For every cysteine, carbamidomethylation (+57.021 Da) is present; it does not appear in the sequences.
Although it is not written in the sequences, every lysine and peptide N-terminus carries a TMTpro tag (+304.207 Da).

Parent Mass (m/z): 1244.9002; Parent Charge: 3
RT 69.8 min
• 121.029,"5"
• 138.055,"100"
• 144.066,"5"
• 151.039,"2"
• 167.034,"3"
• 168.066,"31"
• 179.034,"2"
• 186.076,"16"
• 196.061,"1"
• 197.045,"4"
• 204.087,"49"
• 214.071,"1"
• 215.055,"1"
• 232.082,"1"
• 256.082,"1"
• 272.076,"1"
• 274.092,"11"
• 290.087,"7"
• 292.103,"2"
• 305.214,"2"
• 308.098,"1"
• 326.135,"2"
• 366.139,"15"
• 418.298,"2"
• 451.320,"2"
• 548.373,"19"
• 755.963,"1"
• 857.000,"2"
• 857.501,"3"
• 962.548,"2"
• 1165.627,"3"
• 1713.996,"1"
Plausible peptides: unknown

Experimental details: Origin (species): Mus musculus. Sample conditions: run type: fraction series; material: leukemia cells from xenograft; health: CRLF2-rearranged Ph-like B-cell acute lymphoblastic leukemia; treatment: ruxolitinib in vivo; extract: TiO2 phosphopeptide enrichment; mixed channels: ruxolitinib 0, 3, 7, 28, 56 days in two xenograft models; fraction: 14. The protein sample was treated with trypsin for digestion. Acquired on Q Exactive HF with HCD.